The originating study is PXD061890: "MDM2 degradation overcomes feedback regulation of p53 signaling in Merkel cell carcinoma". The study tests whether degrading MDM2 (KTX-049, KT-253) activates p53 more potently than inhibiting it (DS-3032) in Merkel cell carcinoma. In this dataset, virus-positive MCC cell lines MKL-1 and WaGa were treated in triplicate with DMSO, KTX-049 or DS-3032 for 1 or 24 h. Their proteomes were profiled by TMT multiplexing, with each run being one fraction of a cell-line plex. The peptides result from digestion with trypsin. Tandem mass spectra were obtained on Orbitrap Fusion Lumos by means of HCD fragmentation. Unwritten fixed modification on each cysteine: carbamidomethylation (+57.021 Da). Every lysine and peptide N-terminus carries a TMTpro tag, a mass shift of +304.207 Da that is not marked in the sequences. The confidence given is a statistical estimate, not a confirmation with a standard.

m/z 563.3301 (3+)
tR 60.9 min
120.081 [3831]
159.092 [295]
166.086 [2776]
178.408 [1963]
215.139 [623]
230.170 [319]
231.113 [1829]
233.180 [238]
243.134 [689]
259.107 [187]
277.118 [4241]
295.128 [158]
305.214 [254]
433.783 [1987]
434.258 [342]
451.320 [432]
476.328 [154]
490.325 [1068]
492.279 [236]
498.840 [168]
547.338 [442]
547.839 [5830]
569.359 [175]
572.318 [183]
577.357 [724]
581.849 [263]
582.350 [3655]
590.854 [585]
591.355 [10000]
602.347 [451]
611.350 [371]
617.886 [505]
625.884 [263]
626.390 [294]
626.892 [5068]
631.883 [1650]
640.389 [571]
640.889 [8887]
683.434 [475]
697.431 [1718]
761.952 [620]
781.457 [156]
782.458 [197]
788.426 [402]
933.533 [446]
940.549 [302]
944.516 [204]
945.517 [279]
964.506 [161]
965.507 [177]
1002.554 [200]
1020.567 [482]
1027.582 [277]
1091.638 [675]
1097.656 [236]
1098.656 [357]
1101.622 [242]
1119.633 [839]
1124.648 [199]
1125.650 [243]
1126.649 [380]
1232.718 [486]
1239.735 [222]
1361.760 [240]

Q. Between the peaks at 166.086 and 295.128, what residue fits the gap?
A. gap=129.042; residue=glutamate (E); residue mass=129.043

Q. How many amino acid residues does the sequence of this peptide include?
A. 9 residues in total.

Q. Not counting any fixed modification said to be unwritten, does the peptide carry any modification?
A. Negative.

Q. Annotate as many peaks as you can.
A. y1 (166.086), y2 (295.128), b1 (434.258), b2++ (433.783), b3++ (490.325), b4++ (547.839), b5++ (591.355), b6++ (640.889), b7++ (697.431), b8++ (761.952), y2-H2O (277.118), b5-H2O++ (582.350), b6-H2O++ (631.883), internal IE-CO (215.139), internal IE (243.134), F immonium (120.081), cleaved tag (305.214)

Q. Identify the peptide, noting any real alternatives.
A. EKLDSVIEF
Confidence in the match: 99%

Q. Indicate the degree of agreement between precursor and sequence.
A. The mass error is -0.3 ppm, as the calculated m/z is 563.3303.

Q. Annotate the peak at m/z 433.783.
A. The m/z 433.783 peak is b2++, meaning the first 2 residues (EK), charge 2+.